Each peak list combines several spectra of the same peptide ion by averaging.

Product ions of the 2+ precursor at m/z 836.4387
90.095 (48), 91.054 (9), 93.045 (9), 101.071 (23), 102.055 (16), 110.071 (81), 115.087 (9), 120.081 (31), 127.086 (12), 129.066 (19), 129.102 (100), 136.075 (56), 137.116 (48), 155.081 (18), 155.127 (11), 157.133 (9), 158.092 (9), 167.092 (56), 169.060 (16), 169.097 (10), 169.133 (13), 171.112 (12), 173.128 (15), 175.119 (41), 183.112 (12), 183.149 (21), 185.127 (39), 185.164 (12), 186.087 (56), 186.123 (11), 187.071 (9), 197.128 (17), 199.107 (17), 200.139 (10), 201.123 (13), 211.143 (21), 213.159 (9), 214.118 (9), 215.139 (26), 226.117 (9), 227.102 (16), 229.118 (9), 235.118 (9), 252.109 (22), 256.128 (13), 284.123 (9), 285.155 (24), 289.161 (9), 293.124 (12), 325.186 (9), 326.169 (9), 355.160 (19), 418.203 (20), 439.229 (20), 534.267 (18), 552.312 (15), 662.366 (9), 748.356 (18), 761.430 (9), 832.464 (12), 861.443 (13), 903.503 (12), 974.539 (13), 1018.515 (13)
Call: ELTPEQAAAVKPFDR (99%)
PTMs: none; Molecular formula: C74H118N20O24; Monoisotopic mass: 1670.8628 Da; Matched intensity: 18%; Backbone bonds with an ion: 7 of 14; Protein match: Protein YdgH (ydgH, P76177); Position in protein: 25-39; Order not fixed by the main ion series: E1-Q6, P12-D14
Matched peaks:
175.119,y1
120.081,Imm-F
215.139,a2
101.071,Imm-Q
534.267,y4
102.055,a1
974.539,y9
903.503,y8
832.464,y7
326.169,b3-H2O
158.092,y1-NH3
761.430,y6
662.366,y5

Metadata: The sample derives from Escherichia coli. MS/MS fragmentation: HCD.